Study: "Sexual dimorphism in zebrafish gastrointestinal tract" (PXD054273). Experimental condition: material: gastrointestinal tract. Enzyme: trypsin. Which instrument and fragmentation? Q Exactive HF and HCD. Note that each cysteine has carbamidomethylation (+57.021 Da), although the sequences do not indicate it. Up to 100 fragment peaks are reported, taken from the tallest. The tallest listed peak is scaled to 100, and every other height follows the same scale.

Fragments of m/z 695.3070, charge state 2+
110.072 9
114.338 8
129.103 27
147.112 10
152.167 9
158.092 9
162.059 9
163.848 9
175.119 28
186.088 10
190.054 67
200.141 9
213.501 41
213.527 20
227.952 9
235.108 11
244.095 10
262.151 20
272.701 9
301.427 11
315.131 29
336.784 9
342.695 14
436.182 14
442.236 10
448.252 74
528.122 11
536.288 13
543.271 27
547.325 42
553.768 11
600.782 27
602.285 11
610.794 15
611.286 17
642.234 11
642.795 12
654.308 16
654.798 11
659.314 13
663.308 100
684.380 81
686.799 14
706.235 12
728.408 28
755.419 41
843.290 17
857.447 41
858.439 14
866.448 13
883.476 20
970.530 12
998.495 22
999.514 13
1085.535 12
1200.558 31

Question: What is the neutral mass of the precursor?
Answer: Using (m/z − 1.00728) × 2, the mass is 1388.599 Da.

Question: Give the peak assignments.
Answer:
110.072 → imm(H)
158.092 → y1-NH3
162.059 → a1
175.119 → y1
190.054 → b1
244.095 → int DQ
262.151 → y2
315.131 → int DQA
342.695 → y6^2+
442.236 → y8^2+
448.252 → y4
543.271 → y10^2+
547.325 → y5
600.782 → y11^2+
642.234 → b6-CH4SO
663.308 → prec-CH4SO^2+
684.380 → y6
686.799 → prec-NH3^2+
706.235 → b6
755.419 → y7
843.290 → b7
866.448 → y8-NH3
883.476 → y8
998.495 → y9
1085.535 → y10
1200.558 → y11

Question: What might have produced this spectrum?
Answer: [+42.0106]-M[+15.9949]DSDQAHVSVSR (99%)

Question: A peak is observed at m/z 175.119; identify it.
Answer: At m/z 175.119 the ion is y1, which denotes the last residue (R), charge 1+.

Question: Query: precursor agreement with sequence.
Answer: Theoretical m/z = 695.3068, thus error = +0.3 ppm.

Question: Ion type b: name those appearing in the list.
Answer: b1, b6 and b7.

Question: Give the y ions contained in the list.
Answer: y1, y2, y4, y5, y6, y7, y8, y9, y10 and y11.